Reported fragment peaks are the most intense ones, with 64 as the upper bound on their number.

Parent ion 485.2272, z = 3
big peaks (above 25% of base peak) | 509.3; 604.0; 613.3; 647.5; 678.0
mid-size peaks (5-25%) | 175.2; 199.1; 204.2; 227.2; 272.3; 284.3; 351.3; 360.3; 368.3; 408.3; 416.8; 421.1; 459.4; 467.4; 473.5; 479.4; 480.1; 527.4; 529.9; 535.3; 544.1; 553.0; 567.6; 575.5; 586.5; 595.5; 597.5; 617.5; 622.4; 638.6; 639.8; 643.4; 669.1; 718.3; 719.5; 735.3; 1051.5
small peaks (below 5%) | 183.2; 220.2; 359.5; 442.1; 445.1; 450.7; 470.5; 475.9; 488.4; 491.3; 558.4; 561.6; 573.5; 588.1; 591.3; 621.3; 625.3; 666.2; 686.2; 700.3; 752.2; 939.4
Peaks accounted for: 204.2 = y2, 509.3 = y5, 622.4 = y6, 360.3 = y7^2, 575.5 = y10^2, 604.0 = y11^2, 647.5 = y12^2, 621.3 = b5, 735.3 = b6, 368.3 = b6^2, 491.3 = y5-H2O, 718.3 = b6-NH3, 220.2 = a2, 479.4 = parent-H2O^3
Candidate peptides:
1) C(cam)SGC(cam)RNPITGFGK (very high, 99%)
Modifications: carbamidomethylation on C1 and carbamidomethylation on C4
Chemical formula: C59H96N20O19S2
Error: -0.3 ppm
Intensity explained: 29%
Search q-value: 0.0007
Protein's organism: Pogona vitticeps
Neutral mass: 1452.660 Da
Order taken from the database: C4-R5, T9-F11, G12-K13

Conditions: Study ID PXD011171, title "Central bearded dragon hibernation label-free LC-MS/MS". The specimen is from Pogona vitticeps. Digestion was done with trypsin. Acquired on Orbitrap Fusion Lumos. MS2 resolution: low (0.5 m/z tolerance).